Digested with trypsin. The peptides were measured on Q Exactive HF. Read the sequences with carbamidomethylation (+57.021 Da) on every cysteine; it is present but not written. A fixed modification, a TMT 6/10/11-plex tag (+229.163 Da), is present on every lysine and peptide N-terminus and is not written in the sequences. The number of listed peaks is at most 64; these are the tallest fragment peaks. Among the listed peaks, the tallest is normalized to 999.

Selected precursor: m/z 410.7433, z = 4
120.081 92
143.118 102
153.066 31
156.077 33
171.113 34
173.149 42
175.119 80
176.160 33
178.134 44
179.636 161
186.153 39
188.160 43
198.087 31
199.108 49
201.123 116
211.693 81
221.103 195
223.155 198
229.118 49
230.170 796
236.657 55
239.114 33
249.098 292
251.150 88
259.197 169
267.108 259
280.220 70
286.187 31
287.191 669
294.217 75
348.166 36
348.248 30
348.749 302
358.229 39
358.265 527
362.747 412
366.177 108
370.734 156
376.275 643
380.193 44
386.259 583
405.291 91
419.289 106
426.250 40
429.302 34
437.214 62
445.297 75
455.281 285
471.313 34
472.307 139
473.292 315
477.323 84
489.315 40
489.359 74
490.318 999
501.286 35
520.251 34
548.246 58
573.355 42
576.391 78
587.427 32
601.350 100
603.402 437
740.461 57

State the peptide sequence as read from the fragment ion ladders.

With m/z 410.7433 and charge 4+, the precursor has a neutral mass of 1638.944 Da.

y ladder, starting at 19.018 for water plus a proton, read from the C-terminus:
y1 376.275: +357.257 = K(+229.16)
y2 490.318: +114.043 = N
y3 603.402: +113.084 = L/I
y4 740.461: +137.059 = H
Whole peptide (MH+) minus the last y ion: 899.49 = a gap, not read here

b series | from N-terminus | start H+ (1.007):
b1 287.191: +286.184 = G with the terminal +229.16
b2 386.259: +99.068 = V
b3 473.292: +87.033 = S
b4 601.350: +128.058 = Q

Between the cleavages of b 601.350 and y 740.461, by the precursor mass: 299.15 = a gap, perhaps L/I + W

So far the sequence reads GVSQ[299.15 Da]HLNK, with masses in place of the unread parts. Mass does not tell L from I, so L stands for either.

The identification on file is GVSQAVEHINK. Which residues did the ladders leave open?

- AVE: calculated 299.148, observed 299.15
Calculated mass 1638.946 Da; observed 1638.944 Da.

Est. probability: 0.99
Assignments: [(376.275, "y1 +K"), (490.318, "y2 +N"), (603.402, "y3 +I"), (740.461, "y4 +H"), (370.734, "y4 2+"), (287.191, "b1 +G"), (386.259, "b2 +V"), (473.292, "b3 +S"), (601.350, "b4 +Q"), (472.307, "y2-H2O"), (426.250, "y5-H2O 2+"), (455.281, "b3-H2O"), (259.197, "a1"), (358.265, "a2"), (445.297, "a3"), (573.355, "a4"), (143.118, "internal AV-CO"), (171.113, "internal AV"), (201.123, "internal VE-CO"), (223.155, "internal HI-CO"), (229.118, "internal VE"), (239.114, "internal EH-CO"), (249.098, "internal EH-H2O"), (251.150, "internal HI"), (267.108, "internal EH"), (348.166, "internal VEH-H2O"), (366.177, "internal VEH"), (380.193, "internal EHI"), (437.214, "internal AVEH"), (230.170, "intact tag")]